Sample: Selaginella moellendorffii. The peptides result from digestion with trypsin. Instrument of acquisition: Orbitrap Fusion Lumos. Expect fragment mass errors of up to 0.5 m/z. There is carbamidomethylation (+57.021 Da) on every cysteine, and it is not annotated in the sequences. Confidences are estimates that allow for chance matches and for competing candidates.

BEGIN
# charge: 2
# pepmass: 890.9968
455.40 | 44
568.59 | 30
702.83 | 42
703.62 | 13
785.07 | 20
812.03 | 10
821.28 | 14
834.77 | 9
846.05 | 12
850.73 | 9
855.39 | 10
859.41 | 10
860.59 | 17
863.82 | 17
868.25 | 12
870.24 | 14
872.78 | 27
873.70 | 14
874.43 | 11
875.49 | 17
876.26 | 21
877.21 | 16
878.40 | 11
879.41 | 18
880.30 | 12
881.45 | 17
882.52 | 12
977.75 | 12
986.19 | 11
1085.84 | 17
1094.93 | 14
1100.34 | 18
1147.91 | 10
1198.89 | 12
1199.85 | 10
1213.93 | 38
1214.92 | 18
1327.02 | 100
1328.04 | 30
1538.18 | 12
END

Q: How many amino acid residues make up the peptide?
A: Residue count: 16.

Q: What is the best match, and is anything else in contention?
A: LVLEGALQM(ox)EIIPNPK, probability 99%

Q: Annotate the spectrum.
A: 568.59 [y5], 1085.84 [y9], 1198.89 [y10], 834.77 [y15(2+)], 1213.93 [b11], 1538.18 [b14], 455.40 [y4 or b4], 1327.02 [y12 or b12], 1199.85 [y10 isotope], 1214.92 [b11 isotope]